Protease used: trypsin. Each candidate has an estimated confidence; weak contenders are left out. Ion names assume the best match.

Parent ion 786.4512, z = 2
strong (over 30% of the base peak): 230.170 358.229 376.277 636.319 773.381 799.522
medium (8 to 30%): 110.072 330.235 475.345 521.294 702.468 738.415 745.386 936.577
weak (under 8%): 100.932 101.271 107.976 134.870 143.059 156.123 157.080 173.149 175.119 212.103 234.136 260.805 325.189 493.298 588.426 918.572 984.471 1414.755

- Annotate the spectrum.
  110.072 = immonium H; 212.103 = int(PN); 230.170 = tag ion; 325.189 = int(PNI); 330.235 = a1; 358.229 = b1; 376.277 = y1; 475.345 = y2; 493.298 = a2; 521.294 = b2; 588.426 = y3; 636.319 = b3; 702.468 = y4; 745.386 = a4; 773.381 = b4; 799.522 = y5; 936.577 = y6; 984.471 = b6

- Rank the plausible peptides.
  1) [TMT6plex]-QYDHPNIVK[TMT6plex] [99%]

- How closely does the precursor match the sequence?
  Calculation gives m/z 786.4509, hence an error of +0.3 ppm.

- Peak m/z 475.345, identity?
  The peak at m/z 475.345 is the ion y2, which here means the last 2 residues (VK), charge 1+.